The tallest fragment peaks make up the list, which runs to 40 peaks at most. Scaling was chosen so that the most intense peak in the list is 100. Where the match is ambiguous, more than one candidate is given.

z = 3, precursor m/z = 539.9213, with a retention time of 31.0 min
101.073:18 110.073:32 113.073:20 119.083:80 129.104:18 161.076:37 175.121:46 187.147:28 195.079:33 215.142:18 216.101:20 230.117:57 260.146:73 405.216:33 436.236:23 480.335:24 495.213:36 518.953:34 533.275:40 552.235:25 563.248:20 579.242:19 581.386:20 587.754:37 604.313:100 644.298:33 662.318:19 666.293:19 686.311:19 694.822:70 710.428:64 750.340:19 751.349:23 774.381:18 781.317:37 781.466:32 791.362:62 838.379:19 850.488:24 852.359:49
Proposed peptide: TQTLANHADDDNFR - 0.99
Mods: none
Molecular formula: C66H100N22O26
Theoretical neutral mass: 1616.7179 Da
Mass error: +14.9 ppm
Share of listed intensity explained: 39%
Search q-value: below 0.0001
Source protein: Glycine--tRNA ligase beta subunit (glyS, A0ABM9UZX7)
Location: 565-578
Protein's organism: Leuconostoc gasicomitatum
Measured neutral mass: 1616.742 Da
Stretches of unproven order: T1-Q2, N12-F13
What each peak is:
  175.121 y1 +R
  436.236 y3 +NF
  666.293 y5 +DD
  781.317 y6 +D
  852.359 y7 +A
  495.213 y8++ +H
  552.235 y9++ +N
  587.754 y10++ +A
  644.298 y11++ +L
  694.822 y12++ +T
  230.117 b2 +TQ
  579.242 y10-NH3++
  686.311 y12-NH3++
  750.340 y13-NH3++
  101.073 Q immonium
  110.073 H immonium
Further peaks fit a co-eluting peptide: RPIITEASM[+15.9949]AQTER [z=3] - y3 405.216, b4 480.335, y4 533.275, b5 581.386, y5 604.313, b6 710.428, y6 751.349, b7 781.466, y7 838.379

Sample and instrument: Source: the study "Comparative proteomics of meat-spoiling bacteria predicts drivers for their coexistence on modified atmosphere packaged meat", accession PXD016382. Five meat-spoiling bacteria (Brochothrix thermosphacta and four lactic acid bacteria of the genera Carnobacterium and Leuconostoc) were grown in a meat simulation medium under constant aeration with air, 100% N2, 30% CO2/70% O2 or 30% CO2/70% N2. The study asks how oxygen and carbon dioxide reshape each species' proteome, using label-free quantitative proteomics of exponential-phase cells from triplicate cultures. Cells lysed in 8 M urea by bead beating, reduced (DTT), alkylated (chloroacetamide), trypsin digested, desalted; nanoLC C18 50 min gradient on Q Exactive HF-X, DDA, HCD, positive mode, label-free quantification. Sample details: material: bacterial cells; medium: meat simulation medium; time: exponential growth phase. Peptides were generated by digestion with trypsin. Instrument: Q Exactive HF-X; fragmentation: HCD.